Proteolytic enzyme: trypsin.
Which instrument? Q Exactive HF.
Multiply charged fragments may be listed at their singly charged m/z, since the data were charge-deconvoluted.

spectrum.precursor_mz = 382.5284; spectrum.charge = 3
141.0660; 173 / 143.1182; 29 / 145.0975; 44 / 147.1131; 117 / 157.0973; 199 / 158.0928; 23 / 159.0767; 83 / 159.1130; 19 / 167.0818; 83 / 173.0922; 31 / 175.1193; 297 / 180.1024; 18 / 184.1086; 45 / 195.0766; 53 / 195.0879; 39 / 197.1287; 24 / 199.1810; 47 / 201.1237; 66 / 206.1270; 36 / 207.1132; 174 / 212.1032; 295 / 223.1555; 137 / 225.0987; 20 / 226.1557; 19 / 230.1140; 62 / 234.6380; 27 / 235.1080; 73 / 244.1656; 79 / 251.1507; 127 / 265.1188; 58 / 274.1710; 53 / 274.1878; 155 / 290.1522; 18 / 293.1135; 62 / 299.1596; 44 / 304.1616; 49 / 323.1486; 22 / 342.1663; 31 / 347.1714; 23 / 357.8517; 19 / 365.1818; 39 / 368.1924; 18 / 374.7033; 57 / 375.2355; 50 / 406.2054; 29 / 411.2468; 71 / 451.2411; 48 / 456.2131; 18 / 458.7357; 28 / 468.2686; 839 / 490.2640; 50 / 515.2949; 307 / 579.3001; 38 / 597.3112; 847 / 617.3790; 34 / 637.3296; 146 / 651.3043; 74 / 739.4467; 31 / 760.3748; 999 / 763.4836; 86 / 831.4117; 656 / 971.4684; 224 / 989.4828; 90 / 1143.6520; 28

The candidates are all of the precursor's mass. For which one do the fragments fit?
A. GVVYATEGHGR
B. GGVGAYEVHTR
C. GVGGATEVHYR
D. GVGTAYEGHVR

D: GVGTAYEGHVR.

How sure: firm, 99%
Annotated peaks: 141.07 is GT-H2O internal | 145.10 is TA-CO internal | 157.10 is b2 | 158.09 is y1-NH3 | 159.08 is GT internal | 173.09 is TA internal | 175.12 is y1 | 195.09 is GH internal | 206.13 is y3++ | 207.11 is AY-CO internal | 212.10 is GTA-H2O internal | 230.11 is GTA internal | 234.64 is y4++ | 235.11 is AY internal | 265.12 is YE-CO internal | 274.19 is y2 | 290.15 is y5-H2O++ | 293.11 is YE internal | 299.16 is y5++ | 368.19 is b5-H2O | 411.25 is y3 | 451.24 is y4-NH3 | 468.27 is y4 | 579.30 is y5-H2O | 597.31 is y5 | 760.37 is y6 | 831.41 is y7 | 971.47 is b10 | 989.48 is y9